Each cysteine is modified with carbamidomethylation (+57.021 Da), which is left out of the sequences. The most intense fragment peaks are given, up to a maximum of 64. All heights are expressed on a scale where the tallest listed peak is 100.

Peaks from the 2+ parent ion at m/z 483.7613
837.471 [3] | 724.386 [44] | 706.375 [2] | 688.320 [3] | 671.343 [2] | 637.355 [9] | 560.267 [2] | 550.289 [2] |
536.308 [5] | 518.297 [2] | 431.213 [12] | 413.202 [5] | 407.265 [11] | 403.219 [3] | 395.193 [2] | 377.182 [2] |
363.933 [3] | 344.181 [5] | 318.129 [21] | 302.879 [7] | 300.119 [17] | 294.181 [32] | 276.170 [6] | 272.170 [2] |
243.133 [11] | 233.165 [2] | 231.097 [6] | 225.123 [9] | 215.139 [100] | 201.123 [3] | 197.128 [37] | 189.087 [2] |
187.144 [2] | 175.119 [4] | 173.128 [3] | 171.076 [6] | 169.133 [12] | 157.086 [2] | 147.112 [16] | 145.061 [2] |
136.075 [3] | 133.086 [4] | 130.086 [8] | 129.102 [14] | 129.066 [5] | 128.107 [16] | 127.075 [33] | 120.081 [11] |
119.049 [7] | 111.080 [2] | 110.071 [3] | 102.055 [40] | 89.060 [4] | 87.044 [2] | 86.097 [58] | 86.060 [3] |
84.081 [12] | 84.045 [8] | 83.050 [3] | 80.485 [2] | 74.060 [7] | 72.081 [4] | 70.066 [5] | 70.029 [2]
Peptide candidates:
1. [Acetyl]-SLSTELFK [0.45]
2. [Acetyl]-SLSTEIFK [0.45]
The sequence fits with Ile and with Leu.
Measured neutral mass: 965.508 Da
Annotated peaks (top candidate): y1 = 147.112, y2 = 294.181, y3 = 407.265, y4 = 536.308, y5 = 637.355, y6 = 724.386, y7 = 837.471, b2 = 243.133, b4 = 431.213, y1-H2O = 129.102, y1-NH3 = 130.086, y2-H2O = 276.170, y4-H2O = 518.297, y6-H2O = 706.375, b2-H2O = 225.123, b4-H2O = 413.202, a1 = 102.055, a2 = 215.139, a4 = 403.219, ST-H2O internal = 171.076, LS-CO internal = 173.128, ST internal = 189.087, LS internal = 201.123, TE internal = 231.097, STE-H2O internal = 300.119, STE internal = 318.129, TEL internal = 344.181, immonium T = 74.060, immonium E-H2O = 84.045, immonium K-NH3 = 84.081, immonium L/I = 86.097, immonium F = 120.081

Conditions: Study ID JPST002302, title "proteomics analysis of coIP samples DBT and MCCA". The sample under study is from Mus musculus. The protease used was trypsin. Precursors were fragmented using HCD; instrument: Q Exactive.